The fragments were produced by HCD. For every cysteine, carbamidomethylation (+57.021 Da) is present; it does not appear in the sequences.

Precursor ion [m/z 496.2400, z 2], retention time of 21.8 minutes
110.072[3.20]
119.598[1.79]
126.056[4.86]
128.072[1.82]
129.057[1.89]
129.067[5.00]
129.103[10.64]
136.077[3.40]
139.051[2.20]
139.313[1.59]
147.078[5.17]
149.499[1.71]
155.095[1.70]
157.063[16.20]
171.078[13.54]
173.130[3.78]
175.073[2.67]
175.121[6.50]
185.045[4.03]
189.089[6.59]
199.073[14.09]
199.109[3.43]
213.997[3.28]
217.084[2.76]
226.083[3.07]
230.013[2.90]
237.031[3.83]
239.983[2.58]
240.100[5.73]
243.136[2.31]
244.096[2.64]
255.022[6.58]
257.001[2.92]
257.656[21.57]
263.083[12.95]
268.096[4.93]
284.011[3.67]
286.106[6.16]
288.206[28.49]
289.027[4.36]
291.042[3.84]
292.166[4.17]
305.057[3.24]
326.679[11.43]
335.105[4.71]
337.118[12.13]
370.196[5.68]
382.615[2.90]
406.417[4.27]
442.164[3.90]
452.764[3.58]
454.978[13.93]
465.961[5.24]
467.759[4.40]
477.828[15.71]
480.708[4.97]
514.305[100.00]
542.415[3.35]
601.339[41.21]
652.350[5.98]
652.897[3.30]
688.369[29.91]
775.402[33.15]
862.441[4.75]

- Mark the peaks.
  147.078 [internal SS-CO], 157.063 [internal SS-H2O], 175.073 [internal SS], 175.121 [y1], 189.089 [a2], 199.073 [b2-H2O], 217.084 [b2], 243.136 [internal EI], 257.656 [y4^2+], 286.106 [b3-H2O], 288.206 [y2], 292.166 [y5-H2O^2+], 514.305 [y4], 601.339 [y5], 688.369 [y6], 775.402 [y7], 862.441 [y8]

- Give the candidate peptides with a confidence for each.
  ESSSSPEIR (prob. 99%)

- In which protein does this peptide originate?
  Lethal(3)malignant brain tumor-like protein 3 (L3MBTL3, Q96JM7), residues 621 to 629.

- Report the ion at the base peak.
  At m/z 514.305: y4, corresponding to the last 4 residues (PEIR), charge 1+.

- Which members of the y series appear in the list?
  y1, y2, y4, y5, y6, y7 and y8.

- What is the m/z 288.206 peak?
  It is y2 at m/z 288.206: the last 2 residues (IR), charge 1+.